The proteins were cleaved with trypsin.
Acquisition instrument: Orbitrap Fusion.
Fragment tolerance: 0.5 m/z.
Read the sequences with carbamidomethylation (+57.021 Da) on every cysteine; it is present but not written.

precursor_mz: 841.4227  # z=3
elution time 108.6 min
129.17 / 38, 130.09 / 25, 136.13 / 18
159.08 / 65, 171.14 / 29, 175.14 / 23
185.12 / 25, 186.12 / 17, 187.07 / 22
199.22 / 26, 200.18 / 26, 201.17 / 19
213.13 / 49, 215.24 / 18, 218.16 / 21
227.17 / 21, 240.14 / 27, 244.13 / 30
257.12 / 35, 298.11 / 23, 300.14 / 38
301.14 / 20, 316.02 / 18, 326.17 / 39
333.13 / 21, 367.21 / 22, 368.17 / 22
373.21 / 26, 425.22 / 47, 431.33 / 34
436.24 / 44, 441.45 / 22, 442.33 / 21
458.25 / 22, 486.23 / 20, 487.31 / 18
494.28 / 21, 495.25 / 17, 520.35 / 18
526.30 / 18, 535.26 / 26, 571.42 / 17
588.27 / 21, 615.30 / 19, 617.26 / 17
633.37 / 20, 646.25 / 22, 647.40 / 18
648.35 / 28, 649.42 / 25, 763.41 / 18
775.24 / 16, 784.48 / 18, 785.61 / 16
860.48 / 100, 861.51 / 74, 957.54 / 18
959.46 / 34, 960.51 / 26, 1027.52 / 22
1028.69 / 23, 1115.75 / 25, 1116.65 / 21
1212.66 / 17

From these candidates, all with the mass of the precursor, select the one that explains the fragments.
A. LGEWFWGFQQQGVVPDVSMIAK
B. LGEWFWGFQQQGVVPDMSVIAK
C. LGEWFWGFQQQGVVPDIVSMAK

C
Matched b and y fragment ions: 10 for A, 11 for B and 13 for C.

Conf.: firm
Fragment ions: y8 at 860.48; immonium W at 159.08; y4 at 436.24; b3 at 300.14; y1-H2O at 129.17; y9 at 959.46; b2 at 171.14; y6 at 648.35; y5 at 535.26; y2-H2O at 200.18; y9 isotope at 960.51; y11 at 1115.75; y3++ at 175.14; a4 at 458.25; y2 at 218.16; y11 isotope at 1116.65; b4 at 486.23; b5 at 633.37; b5-H2O at 615.30; y7 at 763.41